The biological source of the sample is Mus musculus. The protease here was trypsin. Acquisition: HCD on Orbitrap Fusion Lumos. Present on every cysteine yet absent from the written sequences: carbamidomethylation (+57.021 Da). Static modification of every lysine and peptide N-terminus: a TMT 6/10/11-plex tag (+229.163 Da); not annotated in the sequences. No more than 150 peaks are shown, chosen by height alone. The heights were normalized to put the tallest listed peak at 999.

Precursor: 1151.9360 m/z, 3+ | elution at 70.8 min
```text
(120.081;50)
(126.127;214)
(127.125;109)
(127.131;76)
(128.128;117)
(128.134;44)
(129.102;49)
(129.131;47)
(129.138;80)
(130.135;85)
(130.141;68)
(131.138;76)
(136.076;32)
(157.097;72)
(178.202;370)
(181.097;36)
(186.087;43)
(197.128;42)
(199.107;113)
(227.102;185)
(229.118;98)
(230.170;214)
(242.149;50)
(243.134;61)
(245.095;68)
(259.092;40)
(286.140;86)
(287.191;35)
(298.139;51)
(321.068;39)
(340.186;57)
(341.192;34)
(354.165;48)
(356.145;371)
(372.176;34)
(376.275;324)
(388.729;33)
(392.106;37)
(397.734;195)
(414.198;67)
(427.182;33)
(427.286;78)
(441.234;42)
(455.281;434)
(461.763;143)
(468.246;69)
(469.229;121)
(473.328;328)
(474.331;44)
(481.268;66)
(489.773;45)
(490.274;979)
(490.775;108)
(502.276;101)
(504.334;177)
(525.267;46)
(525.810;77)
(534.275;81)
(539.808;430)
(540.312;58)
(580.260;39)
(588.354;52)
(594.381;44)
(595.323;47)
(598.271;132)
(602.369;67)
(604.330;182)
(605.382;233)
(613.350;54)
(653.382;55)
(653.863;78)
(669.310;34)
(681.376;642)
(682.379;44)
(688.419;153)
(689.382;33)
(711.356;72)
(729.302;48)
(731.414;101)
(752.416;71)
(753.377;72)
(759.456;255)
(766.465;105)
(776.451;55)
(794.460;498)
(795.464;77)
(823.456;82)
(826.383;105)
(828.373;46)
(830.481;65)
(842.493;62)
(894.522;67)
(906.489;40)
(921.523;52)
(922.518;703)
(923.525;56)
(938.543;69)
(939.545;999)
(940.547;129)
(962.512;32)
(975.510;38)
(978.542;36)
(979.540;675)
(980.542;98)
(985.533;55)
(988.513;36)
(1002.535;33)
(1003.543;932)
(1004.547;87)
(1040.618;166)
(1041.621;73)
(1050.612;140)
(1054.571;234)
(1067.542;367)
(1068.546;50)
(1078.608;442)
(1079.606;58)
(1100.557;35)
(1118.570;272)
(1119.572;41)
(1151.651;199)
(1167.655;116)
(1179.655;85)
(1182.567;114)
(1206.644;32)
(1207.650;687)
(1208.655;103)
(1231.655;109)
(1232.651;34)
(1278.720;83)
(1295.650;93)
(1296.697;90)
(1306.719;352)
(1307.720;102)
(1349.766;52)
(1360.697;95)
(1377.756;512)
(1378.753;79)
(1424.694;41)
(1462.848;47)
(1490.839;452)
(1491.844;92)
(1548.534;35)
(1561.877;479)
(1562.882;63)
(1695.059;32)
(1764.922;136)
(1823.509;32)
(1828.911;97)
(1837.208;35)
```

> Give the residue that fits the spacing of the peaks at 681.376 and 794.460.
For a gap of 113.084, the match is leucine or isoleucine (L/I), with residue mass 113.084.

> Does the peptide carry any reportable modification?
Yes; oxidation on M23 and oxidation on M25.

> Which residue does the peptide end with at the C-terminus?
Lysine [K].

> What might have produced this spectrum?
1. GPAPELQGVEVALAPEELELDPM(ox)AM(ox)TQK	99%

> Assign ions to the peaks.
126.127 = reporter, 127.125 = reporter, 127.131 = reporter, 128.128 = reporter, 128.134 = reporter, 129.102 = int(GV-CO), 129.131 = reporter, 129.138 = reporter, 130.135 = reporter, 130.141 = reporter, 131.138 = reporter, 157.097 = int(GV), 186.087 = int(QG), 199.107 = int(PE-CO), 227.102 = int(PE), 229.118 = int(VE), 230.170 = tag ion, 242.149 = int(LQ), 243.134 = int(EL), 245.095 = int(PM(ox)), 259.092 = int(EE), 286.140 = int(GVE), 287.191 = b1+, 298.139 = int(APE), 340.186 = int(PEL), 354.165 = int(EEL-H2O), 356.145 = int(PEE), 372.176 = int(EEL), 376.275 = y1+, 414.198 = int(QGVE), 427.182 = int(APEE), 427.286 = a3+, 455.281 = b3+, 468.246 = int(PELQ), 469.229 = int(PEEL), 502.276 = y7-CH4SO++, 504.334 = y2+, 525.267 = y7-H2O++, 534.275 = y7++, 588.354 = y3-NH3+, 598.271 = int(PEELE), 605.382 = y3+, 653.382 = a5+, 681.376 = b5+, 682.379 = b5+ M+1, 688.419 = y4-CH4SO+, 711.356 = int(PEELEL), 752.416 = y4+, 759.456 = y5-CH4SO+, 766.465 = a6+, 776.451 = b6-H2O+, 794.460 = b6+, 795.464 = b6+ M+1, 823.456 = y5+, 894.522 = a7+, 906.489 = y6-CH4SO+, 922.518 = b7+, 923.525 = b7+ M+1, 962.512 = b8-NH3+, 979.540 = b8+, 980.542 = b8+ M+1, 1003.543 = y7-CH4SO+, 1004.547 = y7-CH4SO+ M+1, 1050.612 = a9+, 1067.542 = y7+, 1068.546 = y7+ M+1, 1078.608 = b9+, 1079.606 = b9+ M+1, 1118.570 = y8-CH4SO+, 1119.572 = y8-CH4SO+ M+1, 1179.655 = a10+, 1182.567 = y8+, 1207.650 = b10+, 1208.655 = b10+ M+1, 1231.655 = y9-CH4SO+, 1232.651 = y9-CH4SO+ M+1, 1278.720 = a11+, 1295.650 = y9+, 1306.719 = b11+, 1307.720 = b11+ M+1, 1349.766 = a12+, 1360.697 = y10-CH4SO+, 1377.756 = b12+, 1378.753 = b12+ M+1, 1424.694 = y10+, 1462.848 = a13+, 1490.839 = b13+, 1491.844 = b13+ M+1, 1561.877 = b14+, 1562.882 = b14+ M+1, 1828.911 = y14-CH4SO+